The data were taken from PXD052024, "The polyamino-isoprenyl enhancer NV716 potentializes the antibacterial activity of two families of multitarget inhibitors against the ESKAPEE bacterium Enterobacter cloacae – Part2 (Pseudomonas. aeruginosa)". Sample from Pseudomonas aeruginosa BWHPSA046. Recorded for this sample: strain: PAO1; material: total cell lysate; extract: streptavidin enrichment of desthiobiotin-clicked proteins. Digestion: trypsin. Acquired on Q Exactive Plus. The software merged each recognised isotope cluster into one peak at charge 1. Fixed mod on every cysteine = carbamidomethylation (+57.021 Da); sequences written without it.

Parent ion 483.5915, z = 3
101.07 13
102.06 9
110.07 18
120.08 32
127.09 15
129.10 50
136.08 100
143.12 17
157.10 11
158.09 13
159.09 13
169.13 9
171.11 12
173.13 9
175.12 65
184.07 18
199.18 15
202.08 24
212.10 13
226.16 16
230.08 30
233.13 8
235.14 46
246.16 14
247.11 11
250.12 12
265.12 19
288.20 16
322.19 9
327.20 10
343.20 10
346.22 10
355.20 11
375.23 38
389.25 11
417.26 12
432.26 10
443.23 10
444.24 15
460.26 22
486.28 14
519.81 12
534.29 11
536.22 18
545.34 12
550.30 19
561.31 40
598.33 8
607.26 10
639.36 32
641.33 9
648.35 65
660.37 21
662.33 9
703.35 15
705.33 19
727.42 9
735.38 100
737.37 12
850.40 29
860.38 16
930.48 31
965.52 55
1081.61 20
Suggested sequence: EYIIPKPM(ox)DK(carb)R
Confidence: low, 60%
Alternative assignments: anything else - low, 40%
Measured neutral mass: 1447.753 Da
Fragment matches:
m/z 102.06: a_1
m/z 136.08: Imm-Y
m/z 158.09: y_1-NH3
m/z 175.12: y_1
m/z 265.12: a_2
m/z 346.22: y_2
m/z 443.23: y_3-H2O
m/z 598.33: b_5-H2O
m/z 641.33: y_5-CH4SO
m/z 705.33: y_5
m/z 930.48: y_7